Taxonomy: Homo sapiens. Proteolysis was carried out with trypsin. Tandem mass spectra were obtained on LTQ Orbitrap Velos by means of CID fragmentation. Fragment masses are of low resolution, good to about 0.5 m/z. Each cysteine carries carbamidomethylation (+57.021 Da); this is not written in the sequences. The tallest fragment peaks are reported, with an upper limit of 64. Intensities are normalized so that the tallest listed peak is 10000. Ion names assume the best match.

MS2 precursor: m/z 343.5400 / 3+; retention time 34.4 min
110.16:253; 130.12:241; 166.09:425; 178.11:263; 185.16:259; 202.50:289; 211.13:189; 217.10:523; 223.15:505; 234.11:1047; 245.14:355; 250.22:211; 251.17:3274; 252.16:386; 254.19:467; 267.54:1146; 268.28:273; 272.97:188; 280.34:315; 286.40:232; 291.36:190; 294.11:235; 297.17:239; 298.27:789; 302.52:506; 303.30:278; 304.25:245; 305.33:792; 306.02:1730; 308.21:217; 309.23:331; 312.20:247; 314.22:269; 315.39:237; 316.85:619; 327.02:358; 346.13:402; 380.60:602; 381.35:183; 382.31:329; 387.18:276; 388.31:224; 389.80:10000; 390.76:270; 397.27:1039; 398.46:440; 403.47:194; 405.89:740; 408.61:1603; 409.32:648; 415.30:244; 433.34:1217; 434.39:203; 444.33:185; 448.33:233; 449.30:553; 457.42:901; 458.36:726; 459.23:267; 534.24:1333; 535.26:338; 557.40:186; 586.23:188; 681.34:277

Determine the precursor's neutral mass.
1027.598 Da; that is (m/z − 1.00728) times 3.

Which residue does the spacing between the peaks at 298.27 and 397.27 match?
The difference is 99.00, which corresponds to valine (V), residue mass 99.07.

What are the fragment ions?
185.16: y(1)+ +R(+10.01), 298.27: y(2)+ +I, 397.27: y(3)+ +V, 534.24: y(4)+ +H, 267.54: y(4)++, 681.34: y(5)+ +F, 389.80: y(6)++ +P, 306.02: y(7)+++ +H, 251.17: b(2)+ +LH, 234.11: b(2)-NH3+, 223.15: a(2)+, 110.16: imm(H), 535.26: y(4)+ 13C

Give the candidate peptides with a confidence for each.
LHPFHVIR(+10.01) (very strong)

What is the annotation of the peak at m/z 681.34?
The signal at m/z 681.34 corresponds to y(5)+, namely the last 5 residues (FHVIR), charge 1+.

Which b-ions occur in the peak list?
b2.

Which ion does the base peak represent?
The ion y(6)++ accounts for m/z 389.80: the last 6 residues (PFHVIR), charge 2+.